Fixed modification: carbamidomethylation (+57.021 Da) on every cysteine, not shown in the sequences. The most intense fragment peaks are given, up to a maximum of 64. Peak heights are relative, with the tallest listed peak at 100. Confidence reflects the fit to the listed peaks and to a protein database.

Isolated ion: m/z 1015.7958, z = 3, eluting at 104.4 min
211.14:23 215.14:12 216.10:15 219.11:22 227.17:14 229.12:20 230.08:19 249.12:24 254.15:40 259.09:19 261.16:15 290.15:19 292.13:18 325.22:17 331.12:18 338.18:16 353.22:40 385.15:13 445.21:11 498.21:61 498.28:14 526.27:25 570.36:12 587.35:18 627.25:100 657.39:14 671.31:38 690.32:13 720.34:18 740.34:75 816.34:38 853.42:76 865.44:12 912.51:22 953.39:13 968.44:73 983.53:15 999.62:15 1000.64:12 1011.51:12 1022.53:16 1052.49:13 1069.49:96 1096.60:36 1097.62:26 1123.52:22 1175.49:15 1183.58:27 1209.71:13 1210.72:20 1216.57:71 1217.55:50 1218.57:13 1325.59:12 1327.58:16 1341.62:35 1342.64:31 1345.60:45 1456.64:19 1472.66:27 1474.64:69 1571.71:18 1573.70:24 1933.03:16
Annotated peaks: 627.25 is y4 | 1069.49 is y8 | 853.42 is y6 | 740.34 is y5 | 968.44 is y7 | 1216.57 is y9 | 1474.64 is y11 | 498.21 is y3 | 1345.60 is y10 | 671.31 is b13^2 | 1341.62 is b13 | 1472.66 is b14 | 526.27 is b5 | 249.12 is internal FT | 1573.70 is y12 | 219.11 is b2 | 229.12 is internal VE | 230.08 is internal ND | 1456.64 is y11-H2O | 259.09 is internal EE | 290.15 is b3 | 1571.71 is b15 | 331.12 is internal TND | 338.18 is y2 | 1327.58 is y10-H2O | 216.10 is internal TN | 227.17 is internal LI | 498.28 is a5 | 1011.51 is b10
Best candidate: FAAVHPGPSFTNDMVEEFTDLIECYR
Confidence: firm
Close rivals: none found
Chemical formula: C136H197N33O43S2
Error: -0.9 ppm
Share of listed intensity explained: 61%
Protein: Uncharacterized protein (NITMOv2_0486, A0A0K2G8L4)
Neutral mass: 3044.366 Da

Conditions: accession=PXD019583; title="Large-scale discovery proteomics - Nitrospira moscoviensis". Species of origin: Nitrospira moscoviensis. Conditions of this sample: run type: fraction series; strain: M-1; genome: NZ_CP011801.1; material: cells; medium: NOB mineral salts medium with nitrite; setting: membrane bioreactor, steady state; extract: soluble protein fraction, high pH reversed-phase fractionated; fraction: high pH fraction 8. Digest: trypsin. Measurements were performed with Q Exactive as the instrument.